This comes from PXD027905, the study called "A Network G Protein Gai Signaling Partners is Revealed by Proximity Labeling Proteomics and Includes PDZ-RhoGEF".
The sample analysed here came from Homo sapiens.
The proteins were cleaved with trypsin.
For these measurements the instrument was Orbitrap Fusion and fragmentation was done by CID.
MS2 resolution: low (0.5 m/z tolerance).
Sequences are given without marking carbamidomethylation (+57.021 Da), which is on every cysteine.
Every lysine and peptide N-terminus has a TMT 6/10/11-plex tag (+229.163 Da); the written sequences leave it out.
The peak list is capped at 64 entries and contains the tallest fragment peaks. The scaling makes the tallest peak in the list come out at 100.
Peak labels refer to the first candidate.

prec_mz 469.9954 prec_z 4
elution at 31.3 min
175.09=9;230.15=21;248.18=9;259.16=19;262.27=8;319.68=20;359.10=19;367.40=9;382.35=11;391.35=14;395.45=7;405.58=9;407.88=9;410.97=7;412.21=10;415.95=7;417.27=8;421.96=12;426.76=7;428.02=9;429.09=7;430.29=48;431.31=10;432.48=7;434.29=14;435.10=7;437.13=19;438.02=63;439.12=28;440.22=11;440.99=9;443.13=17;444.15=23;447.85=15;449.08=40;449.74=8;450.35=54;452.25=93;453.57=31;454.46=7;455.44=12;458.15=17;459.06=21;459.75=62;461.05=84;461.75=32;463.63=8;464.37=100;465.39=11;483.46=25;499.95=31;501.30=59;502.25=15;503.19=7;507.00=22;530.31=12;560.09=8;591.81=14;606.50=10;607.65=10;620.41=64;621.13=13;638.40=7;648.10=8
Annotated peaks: b7²⁺ = 464.37, b11²⁺ = 620.41, y5 = 501.30, y4 = 430.29, b8²⁺ = 499.95, b2 or b13³⁺ = 483.46, y3 = 359.10, y5 M+1 = 502.25, b10²⁺ = 591.81, a2 or b7-H2O²⁺ = 455.44, y4 M+1 = 431.31, y4-H2O = 412.21, y1 = 175.09, y2 = 262.27, y6 = 638.40
Proposed sequence: RPQGGSDAPSGHAAPSR
Certainty: very high, 99%
Alternative assignments: none
Elemental formula: C74[13C]4H126N27[15N]O26 | Backbone bonds with an ion: 9 of 16 | Species: Homo sapiens | Observed mass: 1875.952 Da | Order not shown by the fragments: R1-D7, P9-S10